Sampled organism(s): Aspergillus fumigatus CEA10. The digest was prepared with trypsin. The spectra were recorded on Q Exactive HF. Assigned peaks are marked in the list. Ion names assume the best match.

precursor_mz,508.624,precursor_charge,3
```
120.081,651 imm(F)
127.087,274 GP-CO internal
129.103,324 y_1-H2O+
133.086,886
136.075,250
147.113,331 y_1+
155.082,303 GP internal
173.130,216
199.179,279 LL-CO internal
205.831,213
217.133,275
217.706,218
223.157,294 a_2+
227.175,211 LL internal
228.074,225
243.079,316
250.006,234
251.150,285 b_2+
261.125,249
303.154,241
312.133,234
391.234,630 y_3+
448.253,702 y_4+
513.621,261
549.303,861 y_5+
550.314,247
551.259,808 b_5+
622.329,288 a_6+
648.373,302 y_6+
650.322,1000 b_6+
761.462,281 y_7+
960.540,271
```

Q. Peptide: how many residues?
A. 14 residues.

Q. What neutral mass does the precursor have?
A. The calculation (m/z − 1.00728) × 3 returns 1522.850 Da.

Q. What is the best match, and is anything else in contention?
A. HLDQGVLLVTGPFK [99%]

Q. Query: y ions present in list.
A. y1, y3, y4, y5, y6 and y7.

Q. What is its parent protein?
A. 60S ribosomal protein L6 (KXV57_005054, A0A229Y2F3), residues 75 to 88.

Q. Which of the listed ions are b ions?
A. b2, b5 and b6.